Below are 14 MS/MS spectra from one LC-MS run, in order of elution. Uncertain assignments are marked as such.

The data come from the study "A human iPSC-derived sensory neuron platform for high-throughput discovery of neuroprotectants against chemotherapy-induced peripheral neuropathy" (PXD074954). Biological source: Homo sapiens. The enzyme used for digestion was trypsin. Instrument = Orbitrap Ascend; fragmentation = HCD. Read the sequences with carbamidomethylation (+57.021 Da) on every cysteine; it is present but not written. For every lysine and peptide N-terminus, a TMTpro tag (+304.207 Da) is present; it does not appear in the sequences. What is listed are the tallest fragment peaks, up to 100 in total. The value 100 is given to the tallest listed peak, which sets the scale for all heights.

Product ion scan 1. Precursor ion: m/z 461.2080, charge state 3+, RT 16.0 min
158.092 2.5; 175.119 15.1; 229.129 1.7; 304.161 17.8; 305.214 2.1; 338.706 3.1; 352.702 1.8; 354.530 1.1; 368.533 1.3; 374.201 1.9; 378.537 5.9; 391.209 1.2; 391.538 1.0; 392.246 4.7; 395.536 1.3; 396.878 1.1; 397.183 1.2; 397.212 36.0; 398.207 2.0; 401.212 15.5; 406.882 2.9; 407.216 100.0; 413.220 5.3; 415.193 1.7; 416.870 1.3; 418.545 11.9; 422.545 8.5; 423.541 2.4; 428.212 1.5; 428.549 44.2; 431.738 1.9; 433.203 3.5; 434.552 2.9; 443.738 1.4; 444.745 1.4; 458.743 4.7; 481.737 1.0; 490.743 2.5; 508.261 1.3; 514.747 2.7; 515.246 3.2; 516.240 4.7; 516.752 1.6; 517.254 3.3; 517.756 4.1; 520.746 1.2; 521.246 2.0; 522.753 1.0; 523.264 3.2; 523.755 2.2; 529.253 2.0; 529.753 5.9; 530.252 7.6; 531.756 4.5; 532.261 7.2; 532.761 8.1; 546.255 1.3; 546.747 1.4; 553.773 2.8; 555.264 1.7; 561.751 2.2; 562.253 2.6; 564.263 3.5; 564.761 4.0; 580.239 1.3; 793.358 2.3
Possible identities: {"SS(+79.97)SRM(+15.99)EER": "50%", "SSS(+79.97)RM(+15.99)EER": "40%", "S(+79.97)SSRM(+15.99)EER": "5%"}
The doubt is over which residue is modified.
What each peak is (top candidate):
y1 175.12
y2 304.16
y3 433.20
y4 580.24
b1 392.25
y1-17 158.09
y3-18 415.19
y4-64 516.24
b4-98(2+) 352.70
b6-98(2+) 490.74
b7-98(2+) 555.26
precursor-98(3+) 428.55
intact tag 305.21

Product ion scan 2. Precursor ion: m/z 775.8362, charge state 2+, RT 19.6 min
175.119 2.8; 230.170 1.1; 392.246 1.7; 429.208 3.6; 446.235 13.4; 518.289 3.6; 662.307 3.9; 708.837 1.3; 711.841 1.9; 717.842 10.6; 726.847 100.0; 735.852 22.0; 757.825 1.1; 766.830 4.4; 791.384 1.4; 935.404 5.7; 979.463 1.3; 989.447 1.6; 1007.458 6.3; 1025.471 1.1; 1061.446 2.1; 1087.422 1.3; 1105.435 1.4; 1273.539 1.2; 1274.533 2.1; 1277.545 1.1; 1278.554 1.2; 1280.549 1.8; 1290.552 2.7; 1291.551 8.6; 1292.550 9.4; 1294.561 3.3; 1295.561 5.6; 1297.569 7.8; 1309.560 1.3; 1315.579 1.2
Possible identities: {"SGS(+79.97)GSESEPSSR": "85%", "anything else": "15%"}
Calculated mass: 1549.6582 Da
Mass error: -0.2 ppm
Order not shown by the fragments: G2-S3, G4-E6, S7-E8, P9-S11
What each peak is:
y1 175.12
y4 446.24
y6 662.31
y9 935.40
b1 392.25
b8 1105.44
y4-17 429.21
y11-98 1061.45
b3-98 518.29
b6-98 791.38
b8-98 1007.46
b8-18 1087.42
precursor-98(2+) 726.85
precursor-18(2+) 766.83

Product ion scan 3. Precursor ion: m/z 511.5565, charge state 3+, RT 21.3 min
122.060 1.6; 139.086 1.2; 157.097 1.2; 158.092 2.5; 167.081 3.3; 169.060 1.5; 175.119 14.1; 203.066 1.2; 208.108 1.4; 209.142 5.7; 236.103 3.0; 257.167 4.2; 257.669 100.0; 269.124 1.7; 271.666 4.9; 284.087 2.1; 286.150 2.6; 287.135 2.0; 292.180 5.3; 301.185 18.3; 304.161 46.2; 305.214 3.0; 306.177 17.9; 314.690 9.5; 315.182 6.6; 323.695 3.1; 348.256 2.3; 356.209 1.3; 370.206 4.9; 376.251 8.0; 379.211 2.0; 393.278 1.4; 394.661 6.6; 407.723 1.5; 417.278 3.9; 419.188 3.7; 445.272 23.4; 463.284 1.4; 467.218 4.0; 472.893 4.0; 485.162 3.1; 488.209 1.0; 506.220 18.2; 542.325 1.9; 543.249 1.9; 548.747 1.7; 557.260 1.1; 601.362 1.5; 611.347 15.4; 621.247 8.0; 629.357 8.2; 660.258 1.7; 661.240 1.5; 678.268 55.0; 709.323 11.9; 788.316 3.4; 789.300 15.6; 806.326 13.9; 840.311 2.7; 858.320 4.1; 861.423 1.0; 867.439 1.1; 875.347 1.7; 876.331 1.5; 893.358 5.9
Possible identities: {"AS(+79.97)PSQGDSDER": "99%"}
Calculated mass: 1531.6476 Da
Mass error: +0.0 ppm
Order not shown by the fragments: none
What each peak is:
y1 175.12
y2 304.16
y3 419.19
y4 506.22
y5 621.25
y6 678.27
y7 806.33
y8 893.36
b1 376.25
b2 543.25
y1-17 158.09
y2-18 286.15
y2-17 287.14
y4-18 488.21
y6-18 660.26
y6-17 661.24
y7-18 788.32
y7-17 789.30
y7-18(2+) 394.66
y8-18 875.35
y8-17 876.33
b2-98 445.27
b3-98 542.33
b4-98 629.36
b4-18 709.32
a1 348.26
DS internal 203.07
intact tag 305.21

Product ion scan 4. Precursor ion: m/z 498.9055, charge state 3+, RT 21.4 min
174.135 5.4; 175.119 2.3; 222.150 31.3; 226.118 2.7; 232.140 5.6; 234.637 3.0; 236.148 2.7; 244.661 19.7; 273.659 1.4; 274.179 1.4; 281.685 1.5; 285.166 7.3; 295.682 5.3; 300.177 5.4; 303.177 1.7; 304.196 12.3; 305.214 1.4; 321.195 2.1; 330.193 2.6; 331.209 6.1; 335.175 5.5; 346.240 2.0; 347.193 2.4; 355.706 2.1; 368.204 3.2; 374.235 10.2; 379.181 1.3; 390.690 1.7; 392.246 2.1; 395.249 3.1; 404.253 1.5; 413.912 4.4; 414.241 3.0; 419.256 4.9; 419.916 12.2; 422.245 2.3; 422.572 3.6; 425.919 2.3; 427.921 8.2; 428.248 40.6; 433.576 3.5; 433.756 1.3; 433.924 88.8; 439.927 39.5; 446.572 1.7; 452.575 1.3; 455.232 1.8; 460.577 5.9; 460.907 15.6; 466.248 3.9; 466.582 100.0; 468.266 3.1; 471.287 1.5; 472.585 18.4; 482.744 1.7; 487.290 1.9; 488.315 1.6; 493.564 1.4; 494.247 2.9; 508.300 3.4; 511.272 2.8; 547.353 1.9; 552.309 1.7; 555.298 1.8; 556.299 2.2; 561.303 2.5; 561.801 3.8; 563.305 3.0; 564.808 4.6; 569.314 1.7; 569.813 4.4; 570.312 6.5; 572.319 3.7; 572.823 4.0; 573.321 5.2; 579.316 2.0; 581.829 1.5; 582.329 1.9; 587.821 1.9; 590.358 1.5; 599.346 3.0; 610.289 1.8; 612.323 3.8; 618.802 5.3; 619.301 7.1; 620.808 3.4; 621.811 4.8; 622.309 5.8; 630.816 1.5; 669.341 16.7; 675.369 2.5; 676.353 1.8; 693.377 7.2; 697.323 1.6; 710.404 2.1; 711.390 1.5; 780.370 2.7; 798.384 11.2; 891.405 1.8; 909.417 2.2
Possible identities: {"S(+79.97)PQEGGSHVGR": "90%"}
Calculated mass: 1493.6949 Da
Mass error: -0.1 ppm
Order not shown by the fragments: S1-Q3
What each peak is:
y1 175.12
y2 232.14
y3 331.21
y4 468.27
y4(2+) 234.64
y5 555.30
y6 612.32
y7 669.34
y7(2+) 335.18
y8 798.38
b3 697.32
y8-18 780.37
y8-18(2+) 390.69
y9-17 909.42
b2-98 471.29
b3-98 599.35
precursor-98(3+) 466.25
intact tag 305.21

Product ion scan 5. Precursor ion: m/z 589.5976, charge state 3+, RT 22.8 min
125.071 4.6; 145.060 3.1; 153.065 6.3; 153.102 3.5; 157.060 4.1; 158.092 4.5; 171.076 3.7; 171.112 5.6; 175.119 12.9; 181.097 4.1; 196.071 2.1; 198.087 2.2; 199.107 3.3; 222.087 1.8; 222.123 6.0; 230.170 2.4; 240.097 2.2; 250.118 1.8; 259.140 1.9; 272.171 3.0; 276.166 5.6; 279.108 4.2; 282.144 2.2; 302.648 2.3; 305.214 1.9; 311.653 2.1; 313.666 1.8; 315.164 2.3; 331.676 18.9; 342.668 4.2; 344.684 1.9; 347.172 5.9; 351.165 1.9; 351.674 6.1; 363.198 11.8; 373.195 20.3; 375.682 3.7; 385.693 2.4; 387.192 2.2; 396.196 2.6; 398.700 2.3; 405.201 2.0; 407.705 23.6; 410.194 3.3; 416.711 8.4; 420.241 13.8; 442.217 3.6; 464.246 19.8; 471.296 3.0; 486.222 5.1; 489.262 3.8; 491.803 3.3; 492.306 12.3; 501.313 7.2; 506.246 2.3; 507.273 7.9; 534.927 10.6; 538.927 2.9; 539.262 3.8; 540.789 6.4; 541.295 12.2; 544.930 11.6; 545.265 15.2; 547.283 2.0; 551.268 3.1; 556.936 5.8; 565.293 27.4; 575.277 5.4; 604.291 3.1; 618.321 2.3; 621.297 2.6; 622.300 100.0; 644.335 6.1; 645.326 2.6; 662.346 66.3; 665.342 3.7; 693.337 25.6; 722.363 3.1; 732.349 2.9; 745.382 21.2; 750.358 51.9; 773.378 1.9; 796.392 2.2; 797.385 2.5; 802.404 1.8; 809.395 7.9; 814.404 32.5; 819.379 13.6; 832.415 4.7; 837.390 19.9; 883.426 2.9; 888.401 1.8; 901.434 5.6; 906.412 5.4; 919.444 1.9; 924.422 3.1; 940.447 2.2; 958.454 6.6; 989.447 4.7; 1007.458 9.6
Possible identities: {"DSDAGSST(+79.97)PTTSTR": "99%"}
Calculated mass: 1765.7692 Da
Mass error: +1.0 ppm
Order not shown by the fragments: none
What each peak is:
y1 175.12
y2 276.17
y3 363.20
y4 464.25
y5 565.29
y6 662.35
y6(2+) 331.68
b1 420.24
b2 507.27
b3 622.30
b4 693.34
b5 750.36
b6 837.39
b7 924.42
y1-17 158.09
y2-17 259.14
y5-18 547.28
y6-18 644.34
y7-98 745.38
y7-98(2+) 373.20
y8-98 832.42
y8-98(2+) 416.71
y9-98 919.44
b2-18 489.26
b3-18 604.29
b5-18 732.35
b6-18 819.38
b7-18 906.41
b8-98 1007.46
a4 665.34
a5 722.36
a6 809.40
precursor-98(3+) 556.94
GS internal 145.06
PT-28 internal 171.11
PT-18 internal 181.10
PT internal 199.11
intact tag 305.21

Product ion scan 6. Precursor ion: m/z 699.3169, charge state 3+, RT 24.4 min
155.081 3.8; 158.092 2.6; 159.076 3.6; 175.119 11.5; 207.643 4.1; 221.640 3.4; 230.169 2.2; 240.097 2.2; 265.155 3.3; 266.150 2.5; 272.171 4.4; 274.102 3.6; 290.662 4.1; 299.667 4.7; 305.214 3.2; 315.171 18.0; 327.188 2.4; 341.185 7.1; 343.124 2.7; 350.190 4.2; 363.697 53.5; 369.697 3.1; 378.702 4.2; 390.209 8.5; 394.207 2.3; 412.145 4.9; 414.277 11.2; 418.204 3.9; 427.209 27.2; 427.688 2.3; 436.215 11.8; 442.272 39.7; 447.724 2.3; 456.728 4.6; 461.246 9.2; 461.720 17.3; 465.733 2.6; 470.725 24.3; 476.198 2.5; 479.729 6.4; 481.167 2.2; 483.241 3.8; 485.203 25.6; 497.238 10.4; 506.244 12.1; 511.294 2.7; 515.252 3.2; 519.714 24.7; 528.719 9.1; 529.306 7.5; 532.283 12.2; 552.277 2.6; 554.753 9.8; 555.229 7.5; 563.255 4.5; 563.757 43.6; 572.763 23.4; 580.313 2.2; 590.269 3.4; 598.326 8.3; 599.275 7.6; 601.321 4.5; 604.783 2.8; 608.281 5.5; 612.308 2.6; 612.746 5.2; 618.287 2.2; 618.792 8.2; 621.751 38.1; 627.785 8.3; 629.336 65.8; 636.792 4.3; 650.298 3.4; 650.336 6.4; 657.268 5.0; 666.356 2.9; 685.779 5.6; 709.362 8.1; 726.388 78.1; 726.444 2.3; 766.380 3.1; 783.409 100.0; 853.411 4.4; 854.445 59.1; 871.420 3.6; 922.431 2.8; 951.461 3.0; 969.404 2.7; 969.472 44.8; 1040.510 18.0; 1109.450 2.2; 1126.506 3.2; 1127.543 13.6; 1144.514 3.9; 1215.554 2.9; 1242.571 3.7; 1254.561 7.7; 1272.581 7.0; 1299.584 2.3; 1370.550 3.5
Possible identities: {"HSS(+79.97)TGDSADAGPPAAGSAR": "95%"}
Calculated mass: 2094.9292 Da
Mass error: -0.2 ppm
Order not shown by the fragments: S3-T4, G16-A18
What each peak is:
y1 175.12
y4 390.21
y5 461.25
y6 532.28
y7 629.34
y7(2+) 315.17
y8 726.39
y8(2+) 363.70
y9 783.41
y10 854.45
y11 969.47
y12 1040.51
y13 1127.54
y14 1242.57
y15 1299.58
y15(2+) 650.30
b1 442.27
b1(2+) 221.64
b2 529.31
b2(2+) 265.16
b5(2+) 427.69
b6 969.40
b6(2+) 485.20
b7(2+) 528.72
b9(2+) 621.75
b10(2+) 657.27
b11 1370.55
b11(2+) 685.78
y1-17 158.09
y6-17 515.25
y7-17 612.31
y8-17 709.36
y9-17 766.38
y11-18 951.46
b2-18 511.29
b3-98 598.33
b3-98(2+) 299.67
b4-98(2+) 350.19
b5-98(2+) 378.70
b6-98 871.42
b6-98(2+) 436.22
b6-18(2+) 476.20
b7-98(2+) 479.73
b7-18(2+) 519.71
b8-18 1109.45
b8-18(2+) 555.23
b9-98 1144.51
b9-98(2+) 572.76
b9-18(2+) 612.75
b10-98 1215.55
b10-98(2+) 608.28
b11-98 1272.58
b11-98(2+) 636.79
a1 414.28
GP internal 155.08
TG internal 159.08
PPA internal 266.15
TGD internal 274.10
PPAAG internal 394.21
intact tag 305.21

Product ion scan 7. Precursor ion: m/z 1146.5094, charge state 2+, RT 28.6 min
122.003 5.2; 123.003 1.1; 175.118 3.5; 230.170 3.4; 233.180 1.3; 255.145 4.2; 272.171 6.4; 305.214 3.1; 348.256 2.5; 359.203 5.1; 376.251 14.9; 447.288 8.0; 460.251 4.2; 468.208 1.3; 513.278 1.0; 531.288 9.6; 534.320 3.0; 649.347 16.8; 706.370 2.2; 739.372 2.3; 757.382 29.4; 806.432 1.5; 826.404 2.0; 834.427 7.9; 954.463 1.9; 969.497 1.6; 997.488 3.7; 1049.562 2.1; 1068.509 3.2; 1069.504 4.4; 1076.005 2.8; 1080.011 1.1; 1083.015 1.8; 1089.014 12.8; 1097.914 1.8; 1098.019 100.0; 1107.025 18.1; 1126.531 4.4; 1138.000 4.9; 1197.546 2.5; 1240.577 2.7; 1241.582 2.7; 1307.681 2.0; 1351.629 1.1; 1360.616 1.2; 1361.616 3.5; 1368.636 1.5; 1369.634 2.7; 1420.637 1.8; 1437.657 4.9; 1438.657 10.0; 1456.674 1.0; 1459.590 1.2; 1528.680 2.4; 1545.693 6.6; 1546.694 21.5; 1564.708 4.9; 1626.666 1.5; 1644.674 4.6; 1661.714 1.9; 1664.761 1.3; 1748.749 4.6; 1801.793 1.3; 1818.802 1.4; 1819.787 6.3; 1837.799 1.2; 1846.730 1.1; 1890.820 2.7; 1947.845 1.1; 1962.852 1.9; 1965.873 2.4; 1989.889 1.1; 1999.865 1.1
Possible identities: {"AASDGQYENQS(+79.97)PEATSPR": "99%"}
Calculated mass: 2291.0028 Da
Mass error: +0.6 ppm
Order not shown by the fragments: P12-E13
What each peak is:
y1 175.12
y2 272.17
y3 359.20
y4 460.25
y5 531.29
y7 757.38
b1 376.25
b2 447.29
b3 534.32
b4 649.35
b5 706.37
b6 834.43
b7 997.49
b8 1126.53
b9 1240.58
b10 1368.64
y2-17 255.15
y5-18 513.28
y7-18 739.37
y8-98 826.40
y9-98 954.46
y10-98 1068.51
y11-98 1197.55
y12-98 1360.62
y14-98 1545.69
y17-98 1818.80
b11-98 1437.66
a1 348.26
a6 806.43
a7 969.50
precursor-17(2+) 1138.00
intact tag 305.21
b9 13C 1241.58

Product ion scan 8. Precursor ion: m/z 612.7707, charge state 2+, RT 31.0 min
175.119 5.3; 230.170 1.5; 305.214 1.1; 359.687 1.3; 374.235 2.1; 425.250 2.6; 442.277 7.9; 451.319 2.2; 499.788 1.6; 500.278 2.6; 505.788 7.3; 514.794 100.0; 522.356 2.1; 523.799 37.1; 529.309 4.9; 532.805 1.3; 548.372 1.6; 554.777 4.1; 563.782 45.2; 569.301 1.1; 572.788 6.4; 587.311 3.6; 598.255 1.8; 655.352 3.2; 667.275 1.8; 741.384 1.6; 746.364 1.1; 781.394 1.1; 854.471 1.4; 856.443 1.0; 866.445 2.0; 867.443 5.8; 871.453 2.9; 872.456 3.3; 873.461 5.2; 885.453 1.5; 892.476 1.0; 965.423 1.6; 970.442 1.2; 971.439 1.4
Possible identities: {"S(+79.97)GS(+79.97)SPGLR": "95%"}
Calculated mass: 1223.5273 Da
Mass error: -0.4 ppm
Order not shown by the fragments: S1-S3, P5-L7
What each peak is:
y1 175.12
y4 442.28
y5 529.31
y4-17 425.25
y7-98 655.35
b3-98 598.26
precursor-98(2+) 563.78
intact tag 305.21

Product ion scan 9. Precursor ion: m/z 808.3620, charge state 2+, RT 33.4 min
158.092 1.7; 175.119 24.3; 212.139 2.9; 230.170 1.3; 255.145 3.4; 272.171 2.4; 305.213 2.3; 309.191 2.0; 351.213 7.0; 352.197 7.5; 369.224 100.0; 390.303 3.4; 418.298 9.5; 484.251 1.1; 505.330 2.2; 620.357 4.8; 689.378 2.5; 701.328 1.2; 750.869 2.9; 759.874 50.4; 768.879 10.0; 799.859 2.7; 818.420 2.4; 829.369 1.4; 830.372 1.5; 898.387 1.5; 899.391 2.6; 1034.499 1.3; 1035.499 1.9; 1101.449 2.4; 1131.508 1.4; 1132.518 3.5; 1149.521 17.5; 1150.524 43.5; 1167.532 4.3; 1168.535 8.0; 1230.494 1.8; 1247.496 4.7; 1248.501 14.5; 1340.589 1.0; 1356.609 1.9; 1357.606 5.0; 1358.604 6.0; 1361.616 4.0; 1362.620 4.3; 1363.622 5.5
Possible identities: {"ISDS(+79.97)ESEDPPR": "98%"}
Calculated mass: 1614.7099 Da
Mass error: -0.3 ppm
Order not shown by the fragments: E5-E7
What each peak is:
y1 175.12
y2 272.17
y3 369.22
y4 484.25
y7 829.37
b1 418.30
b2 505.33
b3 620.36
b8 1247.50
y1-17 158.09
y2-17 255.15
y3-18 351.21
y3-17 352.20
b4-98 689.38
b5-98 818.42
b5-18 898.39
b7-98 1034.50
b8-98 1149.52
a1 390.30
intact tag 305.21
y7 13C 830.37

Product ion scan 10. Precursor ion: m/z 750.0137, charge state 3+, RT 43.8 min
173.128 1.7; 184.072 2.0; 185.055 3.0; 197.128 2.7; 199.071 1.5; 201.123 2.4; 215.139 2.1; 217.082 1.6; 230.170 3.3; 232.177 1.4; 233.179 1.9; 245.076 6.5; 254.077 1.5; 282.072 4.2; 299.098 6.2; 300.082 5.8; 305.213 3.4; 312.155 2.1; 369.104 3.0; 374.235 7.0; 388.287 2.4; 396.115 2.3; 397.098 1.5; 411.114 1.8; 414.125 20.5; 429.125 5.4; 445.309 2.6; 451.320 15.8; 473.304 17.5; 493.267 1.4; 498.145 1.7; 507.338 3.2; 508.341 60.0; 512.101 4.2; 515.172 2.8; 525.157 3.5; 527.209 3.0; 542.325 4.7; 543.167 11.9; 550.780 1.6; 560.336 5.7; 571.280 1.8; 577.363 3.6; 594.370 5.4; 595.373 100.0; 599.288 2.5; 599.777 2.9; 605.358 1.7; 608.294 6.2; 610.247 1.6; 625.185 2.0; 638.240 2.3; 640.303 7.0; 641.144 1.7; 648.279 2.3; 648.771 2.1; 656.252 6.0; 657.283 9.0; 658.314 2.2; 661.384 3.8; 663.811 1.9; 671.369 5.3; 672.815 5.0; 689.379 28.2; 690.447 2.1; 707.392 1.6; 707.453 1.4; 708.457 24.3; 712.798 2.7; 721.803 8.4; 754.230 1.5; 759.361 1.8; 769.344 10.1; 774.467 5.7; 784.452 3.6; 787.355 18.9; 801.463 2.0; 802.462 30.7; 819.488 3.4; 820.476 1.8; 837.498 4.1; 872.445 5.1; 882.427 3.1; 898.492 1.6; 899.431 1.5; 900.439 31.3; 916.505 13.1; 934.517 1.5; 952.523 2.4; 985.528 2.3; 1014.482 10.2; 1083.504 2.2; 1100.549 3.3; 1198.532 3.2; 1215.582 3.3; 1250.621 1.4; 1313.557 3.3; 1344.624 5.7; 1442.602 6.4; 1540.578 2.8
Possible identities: {"S(+79.97)VSEINS(+79.97)DDELSGK": "99%"}
Calculated mass: 2247.0206 Da
Mass error: -0.6 ppm
Order not shown by the fragments: S1-V2, S7-D8
What each peak is:
y1 451.32
y2 508.34
y3 595.37
y4 708.46
y5 837.50
y6 952.52
b2 571.28
b3 658.31
b4 787.36
b5 900.44
b6 1014.48
b10 1540.58
y3-18 577.36
y4-18 690.45
y5-18 819.49
y5-17 820.48
y6-18 934.52
y9-98 1250.62
b2-98 473.30
b3-98 560.34
b3-18 640.30
b4-98 689.38
b4-18 769.34
b5-98 802.46
b5-18 882.43
b6-98 916.51
b7-98 1083.50
b8-98 1198.53
b9-98 1313.56
b10-98 1442.60
a4 759.36
a5 872.45
LS-28 internal 173.13
SE-18 internal 199.07
LS internal 201.12
SE internal 217.08
DE internal 245.08
NS(+79.97)DD internal 512.10
intact tag 305.21

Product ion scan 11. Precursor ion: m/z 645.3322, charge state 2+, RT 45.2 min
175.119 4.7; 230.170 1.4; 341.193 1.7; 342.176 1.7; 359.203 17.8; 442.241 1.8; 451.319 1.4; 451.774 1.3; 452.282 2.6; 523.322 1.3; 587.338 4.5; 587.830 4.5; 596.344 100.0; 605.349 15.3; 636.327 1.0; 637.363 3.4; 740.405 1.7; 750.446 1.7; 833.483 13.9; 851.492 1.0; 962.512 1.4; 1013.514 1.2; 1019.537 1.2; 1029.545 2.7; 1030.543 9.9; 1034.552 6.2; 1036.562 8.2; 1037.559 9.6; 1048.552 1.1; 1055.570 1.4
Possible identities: {"FANLT(+79.97)PSR": "98%"}
Calculated mass: 1288.6501 Da
Mass error: -0.2 ppm
Order not shown by the fragments: P6-S7
What each peak is:
y1 175.12
y3 359.20
b1 452.28
b2 523.32
b3 637.36
b4 750.45
y3-18 341.19
y3-17 342.18
y4-98 442.24
y7-98 740.41
b5-98 833.48
precursor-98(2+) 596.34
precursor-18(2+) 636.33

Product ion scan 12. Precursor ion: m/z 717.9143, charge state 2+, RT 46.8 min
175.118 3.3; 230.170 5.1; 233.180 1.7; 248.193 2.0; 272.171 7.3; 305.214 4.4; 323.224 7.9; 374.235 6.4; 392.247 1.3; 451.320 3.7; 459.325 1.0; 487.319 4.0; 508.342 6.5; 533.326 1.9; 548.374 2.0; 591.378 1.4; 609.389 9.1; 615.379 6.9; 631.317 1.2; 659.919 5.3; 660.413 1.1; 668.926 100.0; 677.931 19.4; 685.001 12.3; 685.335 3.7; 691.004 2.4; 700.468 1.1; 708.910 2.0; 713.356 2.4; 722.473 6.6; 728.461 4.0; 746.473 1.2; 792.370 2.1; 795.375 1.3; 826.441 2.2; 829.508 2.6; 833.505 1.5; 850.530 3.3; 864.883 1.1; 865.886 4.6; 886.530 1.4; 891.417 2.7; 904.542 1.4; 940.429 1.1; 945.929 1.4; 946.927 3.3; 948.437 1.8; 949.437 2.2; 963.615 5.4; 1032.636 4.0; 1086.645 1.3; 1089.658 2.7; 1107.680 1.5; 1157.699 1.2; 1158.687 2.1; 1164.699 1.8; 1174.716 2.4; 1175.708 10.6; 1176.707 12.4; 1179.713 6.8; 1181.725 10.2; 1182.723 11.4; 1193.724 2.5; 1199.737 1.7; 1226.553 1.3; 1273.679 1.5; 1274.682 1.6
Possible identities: {"S(+79.97)LQLTGK": "99%"}
Calculated mass: 1433.8140 Da
Mass error: +0.0 ppm
Order not shown by the fragments: none
What each peak is:
y1 451.32
y2 508.34
y3 609.39
y4 722.47
y5 850.53
y6 963.62
b3 713.36
b4 826.44
y3-18 591.38
y5-17 833.51
b2-98 487.32
b3-98 615.38
b4-98 728.46
b5-98 829.51
b6-98 886.53
precursor-98(2+) 668.93
precursor-18(2+) 708.91
intact tag 305.21

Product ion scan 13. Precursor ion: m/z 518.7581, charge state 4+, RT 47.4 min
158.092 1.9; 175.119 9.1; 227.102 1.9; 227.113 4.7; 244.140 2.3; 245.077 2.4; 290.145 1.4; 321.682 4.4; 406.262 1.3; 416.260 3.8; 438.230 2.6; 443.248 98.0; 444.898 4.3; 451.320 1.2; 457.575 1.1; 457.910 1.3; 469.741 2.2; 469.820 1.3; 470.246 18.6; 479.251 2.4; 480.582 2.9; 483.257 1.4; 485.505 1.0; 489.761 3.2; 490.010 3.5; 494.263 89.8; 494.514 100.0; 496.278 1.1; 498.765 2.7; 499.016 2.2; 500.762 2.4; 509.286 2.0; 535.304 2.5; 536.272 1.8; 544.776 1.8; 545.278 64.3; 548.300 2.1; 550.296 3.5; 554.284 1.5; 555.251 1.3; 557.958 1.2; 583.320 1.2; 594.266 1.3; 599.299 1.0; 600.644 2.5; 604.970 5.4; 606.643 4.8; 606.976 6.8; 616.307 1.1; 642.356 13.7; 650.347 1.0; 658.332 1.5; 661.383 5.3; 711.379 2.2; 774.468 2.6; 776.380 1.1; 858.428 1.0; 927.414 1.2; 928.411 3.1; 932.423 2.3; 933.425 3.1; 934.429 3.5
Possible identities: {"TES(+79.97)RDVDSRPEIQR": "99%"}
Calculated mass: 2071.0020 Da
Mass error: +0.6 ppm
Order not shown by the fragments: R4-D5, S8-R9, P10-E11, I12-Q13
What each peak is:
y1 175.12
y3 416.26
y5 642.36
y5(2+) 321.68
y7(2+) 443.25
y8(2+) 500.76
y9(2+) 550.30
y11(3+) 457.58
b1 406.26
b2 535.30
b7(2+) 594.27
y1-17 158.09
y10-17(2+) 599.30
b5-98(2+) 438.23
b7-98(2+) 545.28
precursor-98(4+) 494.26
PE internal 227.10
SR internal 244.14
y11(3+) 13C 457.91
precursor-98(4+) 13C 494.51

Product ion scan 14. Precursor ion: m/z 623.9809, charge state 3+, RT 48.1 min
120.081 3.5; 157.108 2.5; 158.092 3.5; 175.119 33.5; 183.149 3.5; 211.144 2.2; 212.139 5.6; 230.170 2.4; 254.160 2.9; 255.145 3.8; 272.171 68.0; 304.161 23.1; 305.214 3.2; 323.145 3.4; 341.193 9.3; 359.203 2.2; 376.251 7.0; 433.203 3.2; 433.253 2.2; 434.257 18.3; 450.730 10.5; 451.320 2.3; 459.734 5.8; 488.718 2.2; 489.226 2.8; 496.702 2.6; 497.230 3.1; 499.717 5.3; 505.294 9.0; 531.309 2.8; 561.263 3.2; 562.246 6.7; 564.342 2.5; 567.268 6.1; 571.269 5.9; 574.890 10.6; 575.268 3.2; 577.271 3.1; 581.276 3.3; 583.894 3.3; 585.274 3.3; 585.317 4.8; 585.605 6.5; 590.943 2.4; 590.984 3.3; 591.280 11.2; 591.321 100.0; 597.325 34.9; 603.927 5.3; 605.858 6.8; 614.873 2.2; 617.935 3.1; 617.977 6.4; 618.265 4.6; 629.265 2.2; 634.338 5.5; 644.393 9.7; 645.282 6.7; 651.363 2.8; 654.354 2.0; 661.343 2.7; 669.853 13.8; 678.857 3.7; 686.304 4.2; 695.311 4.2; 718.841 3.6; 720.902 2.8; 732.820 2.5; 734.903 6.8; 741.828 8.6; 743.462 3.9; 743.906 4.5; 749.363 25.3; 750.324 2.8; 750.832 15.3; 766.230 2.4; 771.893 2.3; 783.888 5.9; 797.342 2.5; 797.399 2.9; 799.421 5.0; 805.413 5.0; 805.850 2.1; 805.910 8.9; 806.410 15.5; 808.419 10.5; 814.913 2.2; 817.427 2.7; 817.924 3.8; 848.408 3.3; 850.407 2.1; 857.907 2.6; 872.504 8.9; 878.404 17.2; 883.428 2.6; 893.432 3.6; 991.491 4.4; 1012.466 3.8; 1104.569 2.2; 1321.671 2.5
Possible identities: {"EPIVEVRT(+79.97)EEER": "99%"}
Calculated mass: 1868.9206 Da
Mass error: +0.2 ppm
Order not shown by the fragments: V6-R7
What each peak is:
y1 175.12
y2 304.16
y3 433.20
y4 562.25
y7(2+) 499.72
y11(2+) 718.84
b1 434.26
b2 531.31
b3 644.39
b4 743.46
b5 872.50
b7(2+) 564.34
b10(2+) 783.89
b11(2+) 848.41
y1-18 157.11
y1-17 158.09
y5-98 645.28
y5-98(2+) 323.15
y7-98(2+) 450.73
y11-98(2+) 669.85
b8-98(2+) 605.86
b10-98(2+) 734.90
b11-98(2+) 799.42
precursor-98(3+) 591.32
precursor-18(3+) 617.98
intact tag 305.21